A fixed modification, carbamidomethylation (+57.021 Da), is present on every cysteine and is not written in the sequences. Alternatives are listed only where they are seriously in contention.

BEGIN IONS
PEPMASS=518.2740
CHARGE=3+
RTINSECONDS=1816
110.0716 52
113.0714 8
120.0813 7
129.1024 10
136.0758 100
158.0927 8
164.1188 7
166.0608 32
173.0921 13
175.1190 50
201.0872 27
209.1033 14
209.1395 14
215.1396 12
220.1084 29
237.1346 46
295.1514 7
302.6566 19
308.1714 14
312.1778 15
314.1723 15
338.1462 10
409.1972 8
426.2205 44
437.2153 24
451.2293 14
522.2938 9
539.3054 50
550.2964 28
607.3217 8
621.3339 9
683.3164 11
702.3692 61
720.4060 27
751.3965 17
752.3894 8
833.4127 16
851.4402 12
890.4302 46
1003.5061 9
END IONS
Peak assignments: 175.1190 y1 +R | 312.1778 y2 +H | 426.2205 y3 +N | 539.3054 y4 +L | 702.3692 y5 +Y | 833.4127 y6 +M | 890.4302 y7 +G | 1003.5061 y8 +L | 237.1346 b2 +VH | 308.1714 b3 +A | 437.2153 b4 +E | 550.2964 b5 +L | 720.4060 b7 +LG | 851.4402 b8 +M | 158.0927 y1-NH3 | 295.1514 y2-NH3 | 409.1972 y3-NH3 | 209.1395 a2 | 173.0921 AE-CO internal | 201.0872 AE internal | 209.1033 HA internal | 314.1723 AEL internal | 338.1462 HAE internal | 451.2293 HAEL internal | 110.0716 Imm-H | 136.0758 Imm-Y
Rank 1: VHAELLGMYLNHR
Reliability: 99%
Mods: none
Formula: C69H109N21O18S
Calculated monoisotopic mass: 1551.7980 Da
Error: +1.4 ppm
Explained intensity: 80%
Species: Echinococcus multilocularis
Order not shown by the fragments: V1-H2

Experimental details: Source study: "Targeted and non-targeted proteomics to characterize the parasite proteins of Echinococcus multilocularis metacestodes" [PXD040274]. The biological material was derived from Echinococcus multilocularis. Protein cleavage by trypsin. Method used for fragmentation: HCD.